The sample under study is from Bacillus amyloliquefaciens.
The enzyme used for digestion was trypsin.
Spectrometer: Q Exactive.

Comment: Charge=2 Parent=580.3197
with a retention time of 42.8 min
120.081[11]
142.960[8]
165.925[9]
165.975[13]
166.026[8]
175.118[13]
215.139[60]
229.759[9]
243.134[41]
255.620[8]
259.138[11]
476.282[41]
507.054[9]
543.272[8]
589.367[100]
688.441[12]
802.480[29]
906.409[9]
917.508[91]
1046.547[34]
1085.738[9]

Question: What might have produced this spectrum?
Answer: IEDNVLTVTR
Match confidence: 0.99

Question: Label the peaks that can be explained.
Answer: 589.367 is y5, 917.508 is y8, 215.139 is a2, 243.134 is b2, 476.282 is y4, 1046.547 is y9, 802.480 is y7, 175.118 is y1, 688.441 is y6, 259.138 is y2-17

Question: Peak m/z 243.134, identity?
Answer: m/z 243.134 is due to b2, that is, the first 2 residues (IE), charge 1+.